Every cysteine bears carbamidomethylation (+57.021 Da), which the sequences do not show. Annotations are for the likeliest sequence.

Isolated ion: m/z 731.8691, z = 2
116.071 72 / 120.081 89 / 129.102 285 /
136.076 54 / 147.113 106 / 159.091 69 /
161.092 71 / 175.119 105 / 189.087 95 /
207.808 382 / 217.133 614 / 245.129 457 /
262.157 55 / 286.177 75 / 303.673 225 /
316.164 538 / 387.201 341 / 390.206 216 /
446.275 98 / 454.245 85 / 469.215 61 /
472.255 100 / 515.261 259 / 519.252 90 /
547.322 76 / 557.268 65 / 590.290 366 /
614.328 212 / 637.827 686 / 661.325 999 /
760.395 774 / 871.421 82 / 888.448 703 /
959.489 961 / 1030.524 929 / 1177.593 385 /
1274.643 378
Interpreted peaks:
- 120.081: F immonium
- 161.092: a2
- 175.119: y1
- 189.087: b2
- 217.133: int. PF-CO
- 245.129: int. PF
- 316.164: int. PFA
- 387.201: int. PFAA
- 390.206: y4
- 515.261: int. PFAAQ
- 519.252: y5
- 557.268: b6-H2O
- 590.290: y6
- 614.328: int. PFAAQV
- 637.827: y13(2+)
- 661.325: y7
- 760.395: y8
- 871.421: y9-NH3
- 888.448: y9
- 959.489: y10
- 1030.524: y11
- 1177.593: y12
- 1274.643: y13
Best hit: STPFAAQVAAESAGR [very strong]
PTMs: none
Formula: C62H99N19O22
Error: +1.7 ppm
Share of listed intensity explained: 84%
Bond coverage: 11 of 14
Observed mass: 1461.724 Da
Residues the ladder does not order: S1-T2, S12-G14

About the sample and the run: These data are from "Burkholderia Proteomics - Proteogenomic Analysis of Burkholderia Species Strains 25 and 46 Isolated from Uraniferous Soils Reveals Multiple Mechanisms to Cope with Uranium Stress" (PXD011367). In terms of species, the sample is from Burkholderia sp. H5.7(2011). Sample conditions: strain: SRS-46; genome: SAMN08567954; material: cells; treatment: uranyl nitrate; dose: 1000 µM uranium; time: 1 day; medium: 4 M medium with 0.04% yeast extract. Enzyme used for proteolysis: trypsin. Tandem mass spectra were obtained on Q Exactive.